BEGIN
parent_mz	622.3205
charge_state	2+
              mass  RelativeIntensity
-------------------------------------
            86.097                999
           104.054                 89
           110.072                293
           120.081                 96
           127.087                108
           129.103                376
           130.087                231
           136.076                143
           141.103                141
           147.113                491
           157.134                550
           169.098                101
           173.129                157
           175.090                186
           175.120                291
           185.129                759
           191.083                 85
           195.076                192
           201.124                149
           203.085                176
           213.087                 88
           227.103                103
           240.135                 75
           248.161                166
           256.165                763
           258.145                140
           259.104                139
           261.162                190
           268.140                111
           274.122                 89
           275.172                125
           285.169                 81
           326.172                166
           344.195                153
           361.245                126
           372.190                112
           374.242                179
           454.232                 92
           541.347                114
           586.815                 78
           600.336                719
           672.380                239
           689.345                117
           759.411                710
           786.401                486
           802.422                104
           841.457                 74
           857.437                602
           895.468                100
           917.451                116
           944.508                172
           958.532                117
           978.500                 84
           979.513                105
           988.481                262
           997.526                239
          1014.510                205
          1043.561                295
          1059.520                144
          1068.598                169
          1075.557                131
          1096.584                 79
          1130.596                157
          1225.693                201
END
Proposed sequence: ALAMAGEPEVQK (99%)
Modifications: none | Formula: C53H90N14O18S | Error: -1.1 ppm | Intensity explained: 54% | Bonds covered: 8 of 11 | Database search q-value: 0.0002 | Protein: Tetratricopeptide repeat protein (SRIMR7_32180, A0ABY3Z947) | Taxon: Streptomyces rimosus | Order taken from the database: A1-L2, G6-E7, P8-E9
Fragment assignments: 86.10 = L/I immonium, 256.17 = b_3, 185.13 = b_2, 600.34 = y_5, 857.44 = y_8, 157.13 = a_2, 147.11 = y_1, 786.40 = y_7, 129.10 = y_1-H2O, 988.48 = y_9, 130.09 = y_1-NH3, 175.09 = AM-CO internal, 374.24 = y_3, 203.09 = AM internal, 326.17 = PEV internal, 1059.52 = y_10, 258.15 = y_2-NH3, 275.17 = y_2, 227.10 = EP internal, 454.23 = PEVQ internal, 274.12 = AMA internal, 104.05 = M immonium

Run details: The analysed material came from Streptomyces rimosus subsp. rimosus. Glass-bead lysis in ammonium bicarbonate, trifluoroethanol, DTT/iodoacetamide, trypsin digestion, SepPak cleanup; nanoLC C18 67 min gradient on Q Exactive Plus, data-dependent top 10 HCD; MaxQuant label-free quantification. Sample conditions: material: cells. The enzyme used for digestion was trypsin. Fragments with a clear isotope pattern were recalculated as singly charged ions.